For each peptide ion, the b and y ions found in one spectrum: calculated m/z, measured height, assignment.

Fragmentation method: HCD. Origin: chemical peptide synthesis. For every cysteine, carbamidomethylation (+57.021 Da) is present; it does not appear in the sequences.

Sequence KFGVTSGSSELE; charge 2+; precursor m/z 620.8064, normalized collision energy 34
148.060	999	y1
261.145	599	y2
276.171	30	b2
333.192	20	b3
390.187	10	y3
432.261	120	b4
533.308	60	b5
620.340	80	b6
677.362	40	b7
764.394	90	b8
851.426	110	b9
980.468	480	b10
1093.552	70	b11

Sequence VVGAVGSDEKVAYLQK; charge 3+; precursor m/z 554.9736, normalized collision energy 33
147.113	350	y1
199.144	809	b2
256.166	280	b3
275.171	330	y2
327.203	160	b4
388.255	240	y3
425.263	20	y7++
426.271	10	b5
489.785	40	y8++
547.298	30	y9++
551.319	170	y4
590.814	90	y10++
619.325	480	y11++
622.356	240	y5
668.859	440	y12++
704.378	150	y13++
721.424	170	y6
732.888	999	y14++
782.422	170	y15++
849.519	90	y7
978.562	70	y8
1093.589	80	y9
1180.621	80	y10
1237.642	260	y11
1336.711	30	y12

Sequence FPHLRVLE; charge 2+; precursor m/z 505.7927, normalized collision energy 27
148.060	20	y1
245.128	70	b2
261.145	10	y2
375.724	20	b6++
382.187	30	b3
383.732	999	y6++
432.266	360	b7++
516.314	40	y4
629.398	130	y5
750.441	20	b6
766.457	230	y6
863.510	40	y7

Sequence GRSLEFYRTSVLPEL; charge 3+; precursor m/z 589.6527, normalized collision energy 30
132.102	130	y1
261.145	20	y2
358.197	280	y3
471.281	10	y4
543.289	10	b5
599.304	40	b10++
648.838	330	b11++
705.380	999	b12++
753.907	10	b13++
818.428	390	b14++

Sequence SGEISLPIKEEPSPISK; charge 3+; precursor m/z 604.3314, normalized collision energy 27
145.061	230	b2
147.113	10	y1
234.145	70	y2
274.103	549	b3
314.687	70	y6++
387.187	100	b4
444.282	70	y4
474.219	40	b5
507.777	90	y9++
531.314	20	y5
564.319	20	y10++
587.304	20	b6
592.314	20	b11++
612.845	939	y11++
628.366	290	y6
669.387	230	y12++
712.903	999	y13++
757.409	40	y7
769.445	689	y14++
797.440	40	b8
833.967	210	y15++
862.477	130	y16++
886.452	80	y8
1014.547	50	y9
1054.578	20	b10
1127.631	10	y10
1183.620	20	b11
1224.683	60	y11

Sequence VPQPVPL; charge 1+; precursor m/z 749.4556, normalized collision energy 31
197.128	190	b2
229.155	999	y2
325.187	500	b3
328.223	20	y3
422.240	659	b4
425.276	190	y4
521.308	829	b5
553.334	50	y5
650.387	100	y6

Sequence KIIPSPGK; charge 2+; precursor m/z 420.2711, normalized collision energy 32
147.113	90	y1
204.134	90	y2
242.186	80	b2
243.140	10	y5++
299.682	10	y6++
301.187	999	y3
355.270	130	b3
388.219	150	y4
485.272	689	y5
539.355	30	b5
598.356	410	y6
693.429	10	b7
711.440	110	y7

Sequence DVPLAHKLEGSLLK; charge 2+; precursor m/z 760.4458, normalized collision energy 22
147.113	30	y1
215.103	20	b2
260.197	30	y2
312.155	20	b3
425.239	20	b4
496.277	40	b5
512.811	10	y9++
517.334	40	y5
548.330	20	y10++
630.851	20	b12++
633.336	30	b6
646.377	20	y6
653.398	999	y12++
687.393	60	b13++
702.932	300	y13++
874.515	10	b8
887.556	50	y8
1003.557	30	b9
1024.615	90	y9
1095.652	30	y10
1208.736	10	y11
1260.695	20	b12
1305.789	30	y12

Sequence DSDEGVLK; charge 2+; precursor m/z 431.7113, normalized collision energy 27
147.113	300	y1
203.066	310	b2
260.197	330	y2
318.093	50	b3
359.265	40	y3
374.198	60	y7++
416.287	350	y4
504.157	20	b5
545.329	420	y5
603.226	20	b6
660.356	999	y6
747.388	150	y7